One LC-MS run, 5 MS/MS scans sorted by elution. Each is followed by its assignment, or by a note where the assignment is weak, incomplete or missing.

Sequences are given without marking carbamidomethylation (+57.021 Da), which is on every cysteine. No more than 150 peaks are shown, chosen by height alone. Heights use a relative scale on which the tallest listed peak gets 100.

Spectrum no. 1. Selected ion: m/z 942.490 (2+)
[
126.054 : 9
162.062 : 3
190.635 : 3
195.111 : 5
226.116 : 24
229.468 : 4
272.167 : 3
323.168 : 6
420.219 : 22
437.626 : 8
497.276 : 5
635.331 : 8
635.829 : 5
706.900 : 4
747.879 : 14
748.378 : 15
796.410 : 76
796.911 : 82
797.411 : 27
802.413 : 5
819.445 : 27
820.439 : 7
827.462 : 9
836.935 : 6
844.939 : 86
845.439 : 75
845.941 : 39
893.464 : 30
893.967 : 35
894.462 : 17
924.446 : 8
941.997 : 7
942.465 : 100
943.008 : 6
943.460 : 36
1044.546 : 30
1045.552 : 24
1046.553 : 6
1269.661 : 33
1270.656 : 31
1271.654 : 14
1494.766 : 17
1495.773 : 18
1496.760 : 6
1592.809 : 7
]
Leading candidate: PPPPPQPQPQPPQPQPR as its M+1 isotope
P(correct): 90%
Could also be: -
PTMs: none
Monoisotopic mass: 1881.9850 Da
Matched intensity: 78%
Assigned peaks: 195.11: b2 | 226.12: internal PQ | 272.17: y2 | 323.17: internal PPQ | 420.22: internal PPPQ | 497.28: y4 | 635.33: y11^2 | 635.83: y11^2 M+1 | 747.88: y13^2 | 748.38: y13^2 M+1 | 796.41: y14^2 | 796.91: y14^2 M+1 | 797.41: y14^2 M+2 | 802.41: y7-NH3 | 819.45: y7 | 844.94: y15^2 | 845.44: y15^2 M+1 | 845.94: y15^2 M+2 | 893.46: y16^2 | 893.97: y16^2 M+1 | 894.46: y16^2 M+2 | 1044.55: y9 | 1045.55: y9 M+1 | 1046.55: y9 M+2 | 1269.66: y11 | 1270.66: y11 M+1 | 1271.65: y11 M+2 | 1494.77: y13 | 1495.77: y13 M+1

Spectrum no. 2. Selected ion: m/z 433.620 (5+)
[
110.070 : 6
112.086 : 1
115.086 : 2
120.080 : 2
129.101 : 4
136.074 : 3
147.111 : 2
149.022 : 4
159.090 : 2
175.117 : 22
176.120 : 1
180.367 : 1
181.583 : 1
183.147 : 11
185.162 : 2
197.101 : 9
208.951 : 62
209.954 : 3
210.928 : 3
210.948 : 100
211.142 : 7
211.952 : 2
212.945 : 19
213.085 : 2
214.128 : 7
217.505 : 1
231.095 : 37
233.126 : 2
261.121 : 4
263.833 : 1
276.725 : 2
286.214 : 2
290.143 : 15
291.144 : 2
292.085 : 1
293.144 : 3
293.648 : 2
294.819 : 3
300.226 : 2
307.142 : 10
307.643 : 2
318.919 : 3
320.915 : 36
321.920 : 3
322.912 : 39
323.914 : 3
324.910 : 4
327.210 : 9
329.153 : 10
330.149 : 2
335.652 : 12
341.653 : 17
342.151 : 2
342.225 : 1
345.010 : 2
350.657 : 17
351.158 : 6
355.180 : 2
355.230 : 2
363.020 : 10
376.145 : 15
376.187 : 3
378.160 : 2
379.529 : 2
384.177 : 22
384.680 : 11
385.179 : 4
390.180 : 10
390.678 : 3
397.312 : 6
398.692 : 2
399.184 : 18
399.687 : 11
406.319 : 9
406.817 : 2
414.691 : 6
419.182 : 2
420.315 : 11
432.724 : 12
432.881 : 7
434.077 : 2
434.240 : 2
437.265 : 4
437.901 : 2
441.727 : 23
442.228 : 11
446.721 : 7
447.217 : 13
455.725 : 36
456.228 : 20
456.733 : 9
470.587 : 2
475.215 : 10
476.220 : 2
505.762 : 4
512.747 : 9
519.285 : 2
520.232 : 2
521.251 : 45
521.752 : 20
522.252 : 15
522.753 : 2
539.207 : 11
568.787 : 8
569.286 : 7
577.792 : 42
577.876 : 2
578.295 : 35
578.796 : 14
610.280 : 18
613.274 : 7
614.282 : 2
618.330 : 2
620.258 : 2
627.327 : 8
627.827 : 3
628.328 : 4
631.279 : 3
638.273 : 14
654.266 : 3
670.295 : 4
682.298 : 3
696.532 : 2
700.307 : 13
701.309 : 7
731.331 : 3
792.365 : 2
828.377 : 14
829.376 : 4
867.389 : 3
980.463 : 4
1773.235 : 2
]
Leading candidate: RGDFHSPIVLGRPPNTEDR as its M+1 isotope
P(correct): 90%
Could also be: -
PTMs: none
Monoisotopic mass: 2162.0981 Da
Matched intensity: 45%
Assigned peaks: 110.07: immonium H | 112.09: immonium R-NH3 | 120.08: immonium F | 175.12: y1 | 176.12: y1 M+1 | 197.10: b2-NH3 | 214.13: b2 | 290.14: y2 | 291.14: y2 M+1 | 307.14: b5^2 | 307.64: b5^2 M+1 | 327.21: internal LGR | 329.15: b3 | 341.65: b6-H2O^2 | 350.66: b6^2 | 351.16: b6^2 M+1 | 390.18: b7-H2O^2 | 390.68: b7-H2O^2 M+1 | 399.18: b7^2 | 399.69: b7^2 M+1 | 414.69: y7^2 | 419.18: y3 | 446.72: b8-H2O^2 | 447.22: b8-NH3^2 | 455.73: b8^2 | 456.23: b8^2 M+1 | 456.73: b8^2 M+2 | 520.23: y4 | 521.25: y9^2 | 521.75: y9^2 M+1 | 522.25: y9^2 M+2 | 522.75: y9^2 M+3 | 568.79: y10-H2O^2 | 569.29: y10-H2O^2 M+1 | 577.79: y10^2 | 578.30: y10^2 M+1 | 578.80: y10^2 M+2 | 613.27: b5 | 614.28: b5 M+1 | 627.33: y11^2 | 627.83: y11^2 M+1 | 628.33: y11^2 M+2 | 654.27: internal PPNTED | 682.30: b6-H2O | 700.31: b6 | 701.31: b6 M+1 | 731.33: y6 | 828.38: y7 | 829.38: y7 M+1

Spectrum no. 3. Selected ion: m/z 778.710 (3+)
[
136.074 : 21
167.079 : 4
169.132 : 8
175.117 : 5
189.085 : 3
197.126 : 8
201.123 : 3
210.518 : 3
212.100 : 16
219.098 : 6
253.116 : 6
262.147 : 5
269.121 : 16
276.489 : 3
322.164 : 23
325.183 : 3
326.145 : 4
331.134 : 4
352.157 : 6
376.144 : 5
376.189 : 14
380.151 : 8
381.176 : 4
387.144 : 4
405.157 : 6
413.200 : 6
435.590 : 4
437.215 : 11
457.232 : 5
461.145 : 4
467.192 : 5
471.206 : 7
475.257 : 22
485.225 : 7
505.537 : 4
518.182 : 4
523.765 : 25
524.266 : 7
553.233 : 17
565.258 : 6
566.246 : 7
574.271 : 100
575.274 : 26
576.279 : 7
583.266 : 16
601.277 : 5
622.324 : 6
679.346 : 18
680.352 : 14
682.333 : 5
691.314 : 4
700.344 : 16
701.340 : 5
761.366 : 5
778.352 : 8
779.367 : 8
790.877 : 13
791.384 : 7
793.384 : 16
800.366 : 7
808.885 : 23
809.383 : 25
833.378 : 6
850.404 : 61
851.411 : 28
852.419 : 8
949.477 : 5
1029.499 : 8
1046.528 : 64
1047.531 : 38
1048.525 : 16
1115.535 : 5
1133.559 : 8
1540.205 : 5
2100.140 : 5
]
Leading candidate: STTDLTVPNGAGSSPVGNGFVNSR
P(correct): 99%
Could also be: -
PTMs: none
Monoisotopic mass: 2333.1248 Da
Matched intensity: 57%
Assigned peaks: 169.13: internal VP-CO | 175.12: y1 | 189.09: b2 | 197.13: internal VP | 201.12: internal TV | 212.10: internal PN | 262.15: y2 | 269.12: internal PNG | 376.19: y3 | 387.14: b4-H2O | 405.16: b4 | 475.26: y4 | 523.77: y10^2 | 524.27: y10^2 M+1 | 601.28: b6-H2O | 622.32: y5 | 679.35: y6 | 680.35: y6 M+1 | 682.33: y21^3 | 700.34: b7-H2O | 793.38: y7 | 800.37: y17-NH3^2 | 808.89: y17^2 | 809.38: y17^2 M+1 | 833.38: y8-NH3 | 850.40: y8 | 851.41: y8 M+1 | 852.42: y8 M+2 | 949.48: y9 | 1029.50: y10-NH3 | 1046.53: y10 | 1047.53: y10 M+1 | 1048.53: y10 M+2 | 1115.54: y23-NH3^2 | 1133.56: y11

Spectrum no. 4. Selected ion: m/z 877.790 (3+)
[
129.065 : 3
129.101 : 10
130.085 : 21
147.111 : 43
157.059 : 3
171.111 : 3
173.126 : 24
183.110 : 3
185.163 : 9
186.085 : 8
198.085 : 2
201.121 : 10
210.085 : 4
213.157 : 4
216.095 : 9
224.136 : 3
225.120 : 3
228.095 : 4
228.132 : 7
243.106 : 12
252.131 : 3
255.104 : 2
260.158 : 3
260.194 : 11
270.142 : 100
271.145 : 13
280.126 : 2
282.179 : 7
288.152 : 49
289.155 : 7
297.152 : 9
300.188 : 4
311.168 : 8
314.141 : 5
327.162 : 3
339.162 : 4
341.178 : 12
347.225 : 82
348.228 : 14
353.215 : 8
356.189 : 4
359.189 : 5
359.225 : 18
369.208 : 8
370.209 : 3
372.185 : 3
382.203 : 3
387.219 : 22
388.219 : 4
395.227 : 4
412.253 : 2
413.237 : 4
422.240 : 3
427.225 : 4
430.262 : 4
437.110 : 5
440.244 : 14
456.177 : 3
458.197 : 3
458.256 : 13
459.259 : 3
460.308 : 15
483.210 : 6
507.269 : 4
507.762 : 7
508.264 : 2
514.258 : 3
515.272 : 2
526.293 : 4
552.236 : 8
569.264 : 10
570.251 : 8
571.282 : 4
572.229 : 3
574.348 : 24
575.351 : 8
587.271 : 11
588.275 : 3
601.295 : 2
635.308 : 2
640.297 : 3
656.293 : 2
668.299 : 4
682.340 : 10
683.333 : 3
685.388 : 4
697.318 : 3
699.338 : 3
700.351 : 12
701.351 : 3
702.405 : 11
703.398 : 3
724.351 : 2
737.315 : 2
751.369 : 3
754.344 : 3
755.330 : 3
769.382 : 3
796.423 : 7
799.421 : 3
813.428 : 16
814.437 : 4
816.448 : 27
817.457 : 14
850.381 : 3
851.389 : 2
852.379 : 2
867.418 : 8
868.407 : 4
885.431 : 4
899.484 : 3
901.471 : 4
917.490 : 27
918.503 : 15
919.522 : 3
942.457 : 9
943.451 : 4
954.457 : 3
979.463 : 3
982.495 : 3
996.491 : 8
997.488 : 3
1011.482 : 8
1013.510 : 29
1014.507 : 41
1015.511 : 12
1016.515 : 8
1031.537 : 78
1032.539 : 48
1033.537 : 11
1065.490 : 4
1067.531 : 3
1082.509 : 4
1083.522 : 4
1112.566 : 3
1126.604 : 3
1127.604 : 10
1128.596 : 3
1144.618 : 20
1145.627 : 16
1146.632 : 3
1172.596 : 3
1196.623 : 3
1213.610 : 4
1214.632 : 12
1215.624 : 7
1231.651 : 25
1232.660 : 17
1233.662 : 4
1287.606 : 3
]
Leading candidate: SSLVAGGQLSQGSN[Deamidated]LSINTNQNISIK
P(correct): 55%
Could also be: SSLVAGGQLSQ[Deamidated]GSNLSINTNQNISIK 30%; SSLVAGGQLSQGSNLSINTNQNISIK as its M+1 isotope 15%
Assigned peaks for the leading candidate: 129.07: internal AG | 129.10: y1-H2O | 130.09: y1-NH3 | 147.11: y1 | 157.06: b2-H2O | 171.11: internal VA | 173.13: internal SL-CO | 183.11: internal SL-H2O | 185.16: internal LV-CO | 186.09: internal GQ | 198.09: internal SQ-H2O | 201.12: internal SL | 213.16: internal LV | 216.10: internal SQ | 228.13: internal IN | 243.11: internal NQ | 260.16: a3 | 260.19: y2 | 270.14: b3-H2O | 271.15: b3-H2O M+1 | 282.18: internal SLV-H2O | 288.15: b3 | 289.16: b3 M+1 | 300.19: internal SLV | 314.14: internal AGGQ | 347.23: y3 | 348.23: y3 M+1 | 356.19: internal QNI | 359.23: a4 | 369.21: b4-H2O | 370.21: b4-H2O M+1 | 387.22: b4 | 388.22: b4 M+1 | 430.26: a5 | 440.24: b5-H2O | 458.20: internal NTNQ | 458.26: b5 | 459.26: b5 M+1 | 460.31: y4 | 507.27: y9-H2O^2 | 507.76: y9-NH3^2 | 508.26: y9-NH3^2 M+1 | 515.27: b6 | 574.35: y5 | 575.35: y5 M+1 | 682.34: b8-H2O | 683.33: b8-NH3 | 700.35: b8 | 701.35: b8 M+1 | 702.41: y6 | 799.42: y7-NH3 | 816.45: y7 | 817.46: y7 M+1 | 899.48: y8-H2O | 917.49: y8 | 1014.51: y9-NH3 | 1015.51: y9-NH3 M+1 | 1016.52: y9-NH3 M+2 | 1031.54: y9 | 1032.54: y9 M+1 | 1033.54: y9 M+2 | 1067.53: b12-H2O | 1126.60: y10-H2O | 1144.62: y10 | 1145.63: y10 M+1 | 1146.63: y10 M+2 | 1214.63: y11-NH3 | 1231.65: y11 | 1232.66: y11 M+1 | 1233.66: y11 M+2 | 1287.61: b14

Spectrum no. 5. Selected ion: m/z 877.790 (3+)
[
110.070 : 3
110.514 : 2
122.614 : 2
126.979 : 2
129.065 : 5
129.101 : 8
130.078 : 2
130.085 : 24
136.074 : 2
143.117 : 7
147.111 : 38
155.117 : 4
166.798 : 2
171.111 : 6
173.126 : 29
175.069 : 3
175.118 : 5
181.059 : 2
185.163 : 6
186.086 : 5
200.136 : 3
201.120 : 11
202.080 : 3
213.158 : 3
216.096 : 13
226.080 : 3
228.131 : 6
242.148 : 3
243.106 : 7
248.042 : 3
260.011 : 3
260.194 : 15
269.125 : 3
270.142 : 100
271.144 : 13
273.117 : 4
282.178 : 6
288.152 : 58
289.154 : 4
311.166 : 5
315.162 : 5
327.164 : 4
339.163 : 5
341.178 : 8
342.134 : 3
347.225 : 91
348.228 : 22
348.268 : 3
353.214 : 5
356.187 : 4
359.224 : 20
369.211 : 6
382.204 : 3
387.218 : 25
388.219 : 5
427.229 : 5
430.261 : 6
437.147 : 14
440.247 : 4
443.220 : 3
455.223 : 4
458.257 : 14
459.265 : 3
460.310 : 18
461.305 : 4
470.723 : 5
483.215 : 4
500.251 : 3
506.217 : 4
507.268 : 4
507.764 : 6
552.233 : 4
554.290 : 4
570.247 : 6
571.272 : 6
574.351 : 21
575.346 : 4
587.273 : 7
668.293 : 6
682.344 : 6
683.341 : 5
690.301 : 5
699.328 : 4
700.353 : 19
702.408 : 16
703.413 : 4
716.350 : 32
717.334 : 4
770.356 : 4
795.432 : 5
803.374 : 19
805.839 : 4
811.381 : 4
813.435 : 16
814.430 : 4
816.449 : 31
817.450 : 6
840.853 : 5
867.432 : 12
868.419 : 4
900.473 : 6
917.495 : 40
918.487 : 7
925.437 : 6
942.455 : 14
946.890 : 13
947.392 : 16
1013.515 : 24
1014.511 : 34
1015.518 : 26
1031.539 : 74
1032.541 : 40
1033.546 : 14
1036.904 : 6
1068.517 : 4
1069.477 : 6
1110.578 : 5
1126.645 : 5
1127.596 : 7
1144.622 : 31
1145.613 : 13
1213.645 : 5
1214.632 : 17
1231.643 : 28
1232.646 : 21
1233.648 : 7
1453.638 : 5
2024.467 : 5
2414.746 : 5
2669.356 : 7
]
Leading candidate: SSLVAGGQLSQGSNLSINTNQNISIK as its M+1 isotope
P(correct): 65%
Could also be: SSLVAGGQLSQGSN[Deamidated]LSINTNQNISIK 15%; SSLVAGGQLSQ[Deamidated]GSNLSINTNQNISIK 10%
Assigned peaks for the leading candidate: 129.07: internal AG | 129.10: y1-H2O | 130.09: y1-NH3 | 143.12: internal VA-CO | 147.11: y1 | 171.11: internal VA | 173.13: internal SL-CO | 175.07: b2 | 185.16: internal LV-CO | 186.09: internal GQ | 200.14: internal NL-CO | 201.12: internal SL | 202.08: internal SN | 213.16: internal LV | 216.10: internal SQ | 228.13: internal NL | 242.15: internal QL | 243.11: internal NQ | 260.19: y2 | 270.14: b3-H2O | 271.14: b3-H2O M+1 | 273.12: internal SQG | 288.15: b3 | 289.15: b3 M+1 | 315.16: internal SNL | 347.23: y3 | 348.23: y3 M+1 | 356.19: internal QNI | 359.22: a4 | 369.21: b4-H2O | 387.22: b4 | 388.22: b4 M+1 | 430.26: a5 | 440.25: b5-H2O | 443.22: internal INTN | 458.26: b5 | 460.31: y4 | 507.27: y9-H2O^2 | 507.76: y9-NH3^2 | 554.29: b7-H2O | 574.35: y5 | 682.34: b8-H2O | 683.34: b8-H2O M+1 | 700.35: b8 | 702.41: y6 | 703.41: y6 M+1 | 795.43: b9-H2O | 813.44: b9 | 816.45: y7 | 817.45: y7 M+1 | 900.47: b10 | 917.50: y8 | 1013.52: y9-H2O | 1014.51: y9-NH3 | 1015.52: y9-NH3 M+1 | 1031.54: y9 | 1032.54: y9 M+1 | 1033.55: y9 M+2 | 1068.52: b12-NH3 | 1127.60: y10-NH3 | 1144.62: y10 | 1213.65: y11-H2O | 1214.63: y11-NH3 | 1231.64: y11 | 1232.65: y11 M+1 | 1233.65: y11 M+2

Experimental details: Sample organism: Homo sapiens. The fragments were produced by HCD.